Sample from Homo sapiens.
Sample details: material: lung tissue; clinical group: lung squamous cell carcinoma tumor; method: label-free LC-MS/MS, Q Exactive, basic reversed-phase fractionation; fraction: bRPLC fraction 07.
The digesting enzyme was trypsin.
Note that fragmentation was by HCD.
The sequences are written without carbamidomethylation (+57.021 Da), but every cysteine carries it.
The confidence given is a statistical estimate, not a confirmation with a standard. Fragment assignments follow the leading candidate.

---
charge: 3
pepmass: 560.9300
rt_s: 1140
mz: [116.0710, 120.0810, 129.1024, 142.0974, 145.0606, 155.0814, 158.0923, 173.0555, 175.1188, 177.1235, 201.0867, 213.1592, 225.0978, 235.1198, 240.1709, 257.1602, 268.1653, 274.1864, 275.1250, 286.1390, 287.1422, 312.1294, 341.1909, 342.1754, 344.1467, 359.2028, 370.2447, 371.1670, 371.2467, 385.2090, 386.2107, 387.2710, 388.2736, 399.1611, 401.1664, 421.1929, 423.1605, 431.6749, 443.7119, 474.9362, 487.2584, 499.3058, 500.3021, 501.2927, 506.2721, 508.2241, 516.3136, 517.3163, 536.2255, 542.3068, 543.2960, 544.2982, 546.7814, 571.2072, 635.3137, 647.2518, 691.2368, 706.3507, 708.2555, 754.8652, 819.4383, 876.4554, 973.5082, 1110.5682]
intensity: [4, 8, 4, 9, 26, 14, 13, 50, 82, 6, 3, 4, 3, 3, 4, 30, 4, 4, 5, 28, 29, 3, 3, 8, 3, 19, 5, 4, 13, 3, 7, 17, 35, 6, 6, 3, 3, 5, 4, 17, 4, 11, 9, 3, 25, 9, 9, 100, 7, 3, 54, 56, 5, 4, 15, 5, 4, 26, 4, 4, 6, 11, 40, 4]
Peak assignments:
| m/z | ion |
|---|---|
| 120.0810 | imm F |
| 145.0606 | a1 |
| 158.0923 | y1-NH3 |
| 173.0555 | b1 |
| 175.1188 | y1 |
| 268.1653 | internal PGI |
| 312.1294 | internal SSH |
| 341.1909 | y3-H2O |
| 342.1754 | y3-NH3 |
| 359.2028 | y3 |
| 399.1611 | internal SSSH |
| 431.6749 | b8(2+) |
| 487.2584 | y9(2+) |
| 506.2721 | y4 |
| 546.7814 | y10-H2O(2+) |
| 571.2072 | b5 |
| 635.3137 | y5 |
| 706.3507 | y6 |
| 754.8652 | y14(2+) |
| 819.4383 | y7 |
| 876.4554 | y8 |
| 973.5082 | y9 |
| 1110.5682 | y10 |
Possible peptides:
1) [Carbamyl]-ESSSHHPGIAEFPSR [0.99]
Modifications: carbamylation on the N-terminus; Elemental formula: C71H105N23O25; Error: +1.8 ppm; Matched intensity: 40%; Protein's organism: Homo sapiens; Stretches of unproven order: S2-H5, P13-S14